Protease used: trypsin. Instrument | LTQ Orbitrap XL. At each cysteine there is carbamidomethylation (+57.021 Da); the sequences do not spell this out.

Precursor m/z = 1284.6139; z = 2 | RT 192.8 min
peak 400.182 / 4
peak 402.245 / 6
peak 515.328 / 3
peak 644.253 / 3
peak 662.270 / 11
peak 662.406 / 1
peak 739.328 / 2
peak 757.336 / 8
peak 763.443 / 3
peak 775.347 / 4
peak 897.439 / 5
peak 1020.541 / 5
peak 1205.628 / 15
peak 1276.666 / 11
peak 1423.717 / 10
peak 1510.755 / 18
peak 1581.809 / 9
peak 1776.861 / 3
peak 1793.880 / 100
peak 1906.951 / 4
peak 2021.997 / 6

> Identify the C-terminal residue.
Arginine (R).

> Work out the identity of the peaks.
mz,ion
402.245,y3+
515.328,y4+
662.406,y5+
763.443,y6+
1020.541,y8+
1205.628,y10+
1276.666,y11+
1423.717,y12+
1510.755,y13+
1581.809,y14+
1793.880,y16+
897.439,y16++
1906.951,y17+
2021.997,y18+
662.270,b7+
775.347,b8+
1776.861,y16-NH3+
400.182,b5-H2O+
644.253,b7-H2O+
757.336,b8-H2O+

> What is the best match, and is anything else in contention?
SSATAEDLPDASFAGQQETFLNIR - almost certain, 99%

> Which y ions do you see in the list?
y3, y4, y5, y6, y8, y10, y11, y12, y13, y14, y16, y17 and y18.

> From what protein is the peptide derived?
Phosphoenolpyruvate synthase (ppsA, Q88L53), residues 123 to 146.

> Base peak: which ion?
The ion at m/z 1793.880 is y16+, corresponding to the last 16 residues (PDASFAGQQETFLNIR), charge 1+.

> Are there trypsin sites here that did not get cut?
None present.